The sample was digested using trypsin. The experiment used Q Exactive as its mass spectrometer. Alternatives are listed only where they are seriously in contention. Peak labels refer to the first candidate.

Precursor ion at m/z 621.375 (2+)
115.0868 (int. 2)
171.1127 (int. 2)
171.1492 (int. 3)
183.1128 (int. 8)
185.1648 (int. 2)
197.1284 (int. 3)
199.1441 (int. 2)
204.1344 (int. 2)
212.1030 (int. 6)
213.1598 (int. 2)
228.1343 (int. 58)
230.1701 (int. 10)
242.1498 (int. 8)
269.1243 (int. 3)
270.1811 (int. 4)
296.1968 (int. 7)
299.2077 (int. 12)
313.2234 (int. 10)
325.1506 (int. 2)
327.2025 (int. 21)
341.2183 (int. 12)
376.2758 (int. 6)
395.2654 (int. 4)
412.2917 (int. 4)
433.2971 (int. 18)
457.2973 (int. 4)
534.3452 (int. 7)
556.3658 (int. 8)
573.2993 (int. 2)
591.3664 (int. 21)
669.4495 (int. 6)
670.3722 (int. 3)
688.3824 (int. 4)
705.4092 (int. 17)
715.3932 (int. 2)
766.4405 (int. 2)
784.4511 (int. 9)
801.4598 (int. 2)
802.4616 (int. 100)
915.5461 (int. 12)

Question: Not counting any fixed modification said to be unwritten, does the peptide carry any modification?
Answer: Yes. Reportable: a TMT 6/10/11-plex tag on K11.

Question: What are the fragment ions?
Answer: 376.2758 (y1 +K(+229.16)), 433.2971 (y2 +G), 534.3452 (y3 +T), 591.3664 (y4 +G), 705.4092 (y5 +N), 802.4616 (y6 +P), 915.5461 (y7 +L), 228.1343 (b3 +GAV), 327.2025 (b4 +V), 688.3824 (y5-NH3), 784.4511 (y6-H2O), 299.2077 (a4), 171.1127 (int AV), 171.1492 (int VV-CO), 185.1648 (int VL-CO), 199.1441 (int VV), 212.1030 (int PN), 213.1598 (int VL), 269.1243 (int PNG), 270.1811 (int AVV), 230.1701 (intact tag)

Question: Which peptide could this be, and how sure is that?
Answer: GAVVLPNGTGK(+229.16)
Probability: 99%

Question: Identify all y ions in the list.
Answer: y1, y2, y3, y4, y5, y6 and y7.

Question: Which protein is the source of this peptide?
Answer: Large ribosomal subunit protein uL1 (rplA, P66091), residues 61 to 71.